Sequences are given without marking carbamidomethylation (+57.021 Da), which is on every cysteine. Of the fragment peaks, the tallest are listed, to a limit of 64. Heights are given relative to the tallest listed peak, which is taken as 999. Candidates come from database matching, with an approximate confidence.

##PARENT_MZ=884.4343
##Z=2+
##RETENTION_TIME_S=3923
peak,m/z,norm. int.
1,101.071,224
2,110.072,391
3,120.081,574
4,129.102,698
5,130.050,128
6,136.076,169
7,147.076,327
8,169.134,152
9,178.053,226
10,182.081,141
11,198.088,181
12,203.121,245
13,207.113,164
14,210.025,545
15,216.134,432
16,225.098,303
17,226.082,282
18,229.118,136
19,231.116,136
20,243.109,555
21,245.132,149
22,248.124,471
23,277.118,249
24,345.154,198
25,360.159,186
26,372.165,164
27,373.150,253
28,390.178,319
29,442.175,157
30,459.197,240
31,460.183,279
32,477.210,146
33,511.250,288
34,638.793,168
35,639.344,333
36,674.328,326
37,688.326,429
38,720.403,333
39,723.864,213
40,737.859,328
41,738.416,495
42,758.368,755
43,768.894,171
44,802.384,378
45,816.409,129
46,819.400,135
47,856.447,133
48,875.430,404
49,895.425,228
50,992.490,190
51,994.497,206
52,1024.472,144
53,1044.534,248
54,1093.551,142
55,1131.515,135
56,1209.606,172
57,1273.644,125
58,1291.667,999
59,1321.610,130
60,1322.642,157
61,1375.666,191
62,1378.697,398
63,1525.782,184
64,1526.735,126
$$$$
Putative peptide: QNFSPTVVHPGDLQTQ
ID confidence: confident
Runners-up: nothing close
Modifications: none; Chemical formula: C77H118N22O26; Calculated monoisotopic mass: 1766.8588 Da; Precursor mass error: -2.7 ppm; Cleavages seen: 8 of 15; From protein: AP-2 complex subunit alpha-1 (AP2A1, O95782); Residues: 789-804; Neutral mass: 1766.854 Da; Peptide ends: one end was not made by the enzyme; Order taken from the database: Q1-N2, P5-V7, P10-Q14
Identified fragments: 147.076 y1, 248.124 y2, 758.368 y7, 895.425 y8, 994.497 y9, 1291.667 y12, 1378.697 y13, 243.109 b2, 390.178 b3, 477.210 b4, 130.050 y1-17, 1273.644 y12-18, 225.098 b2-18, 226.082 b2-17, 372.165 b3-18, 373.150 b3-17, 459.197 b4-18, 460.183 b4-17, 992.490 b9-18, 1375.666 b13-17, 101.071 a1, 875.430 precursor-18(2+), 229.118 DL internal, 511.250 PGDLQ internal, 110.072 Imm-H, 120.081 Imm-F

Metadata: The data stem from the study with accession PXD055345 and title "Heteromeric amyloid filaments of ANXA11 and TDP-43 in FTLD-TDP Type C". The sample is from Homo sapiens. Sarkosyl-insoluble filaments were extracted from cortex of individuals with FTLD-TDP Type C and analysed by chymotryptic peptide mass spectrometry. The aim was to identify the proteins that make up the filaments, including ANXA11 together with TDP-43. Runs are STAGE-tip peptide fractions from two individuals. The sample: material: prefrontal cortex, sarkosyl-insoluble filament extract; clinical group: FTLD-TDP type C; extract: sarkosyl-insoluble, chymotrypsin digest; fraction: 3. Protease for the digest: chymotrypsin. MS instrument: Q Exactive Plus | fragmentation: HCD.